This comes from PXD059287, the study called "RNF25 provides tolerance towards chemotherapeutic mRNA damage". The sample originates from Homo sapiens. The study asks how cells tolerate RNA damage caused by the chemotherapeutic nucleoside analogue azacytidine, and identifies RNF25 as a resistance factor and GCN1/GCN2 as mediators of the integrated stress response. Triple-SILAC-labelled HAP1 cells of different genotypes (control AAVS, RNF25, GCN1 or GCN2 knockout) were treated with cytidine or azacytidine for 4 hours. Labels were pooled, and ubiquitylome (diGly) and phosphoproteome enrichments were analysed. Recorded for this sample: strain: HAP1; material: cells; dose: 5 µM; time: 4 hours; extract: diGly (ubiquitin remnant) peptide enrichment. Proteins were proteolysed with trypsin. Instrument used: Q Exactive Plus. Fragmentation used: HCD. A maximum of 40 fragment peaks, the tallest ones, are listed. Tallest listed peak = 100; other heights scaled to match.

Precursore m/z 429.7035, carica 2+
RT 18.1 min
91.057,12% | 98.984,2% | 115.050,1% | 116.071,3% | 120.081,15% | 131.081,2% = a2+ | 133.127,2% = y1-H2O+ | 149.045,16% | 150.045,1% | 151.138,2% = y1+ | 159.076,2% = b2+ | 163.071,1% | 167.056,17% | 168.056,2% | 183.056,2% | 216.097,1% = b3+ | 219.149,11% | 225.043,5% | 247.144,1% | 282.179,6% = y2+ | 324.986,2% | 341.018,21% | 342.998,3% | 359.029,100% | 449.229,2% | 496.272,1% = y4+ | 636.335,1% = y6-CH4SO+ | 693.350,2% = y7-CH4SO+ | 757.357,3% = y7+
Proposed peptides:
- TGGM[Oxidation]VDMK[Label:2H(4)] 90%
Modifications: oxidation on M4 and a SILAC label on K8
Elemental formula: C33H55[2H]4N9O13S2
Share of listed intensity explained: 10%
Bond coverage: 6 of 7
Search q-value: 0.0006
Source protein: Splicing factor C9orf78 (C9orf78, Q9NZ63)
Order not fixed by the main ion series: V5-D6